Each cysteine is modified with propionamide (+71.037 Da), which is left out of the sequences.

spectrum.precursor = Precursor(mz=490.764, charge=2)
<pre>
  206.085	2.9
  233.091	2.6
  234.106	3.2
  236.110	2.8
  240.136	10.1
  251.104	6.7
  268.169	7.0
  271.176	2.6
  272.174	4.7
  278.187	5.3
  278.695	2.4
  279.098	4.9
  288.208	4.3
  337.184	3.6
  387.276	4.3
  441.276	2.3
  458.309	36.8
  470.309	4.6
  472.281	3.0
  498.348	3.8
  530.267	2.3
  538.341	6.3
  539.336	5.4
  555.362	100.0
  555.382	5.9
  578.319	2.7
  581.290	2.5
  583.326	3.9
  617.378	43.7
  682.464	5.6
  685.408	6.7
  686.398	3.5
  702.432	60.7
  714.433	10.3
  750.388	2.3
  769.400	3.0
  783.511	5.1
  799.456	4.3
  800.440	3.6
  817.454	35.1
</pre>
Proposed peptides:
#1 YDFPAVLR, very strong
PTMs: none; Explained intensity: 66%; Cleavages seen: 6 of 7; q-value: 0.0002; Protein match: EH domain-containing protein 2 (EHD2, Q9NZN4); Residues: 169-176; Neutral mass: 979.513 Da; Residues whose order the peaks leave open: L7-R8
Peak annotations:
  251.104 a2
  271.176 y2-NH3
  278.187 y5++
  279.098 b2
  288.208 y2
  387.276 y3
  441.276 y4-NH3
  458.309 y4
  538.341 y5-NH3
  555.362 y5
  685.408 y6-NH3
  702.432 y6
  799.456 y7-H2O
  800.440 y7-NH3
  817.454 y7

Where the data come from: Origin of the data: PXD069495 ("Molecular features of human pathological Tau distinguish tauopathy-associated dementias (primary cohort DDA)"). Species: Homo sapiens. Experimental condition: material: cerebral cortex; clinical group: Alzheimer disease; extract: sarkosyl-insoluble fraction. The digestion used trypsin. Instrument used: timsTOF Pro.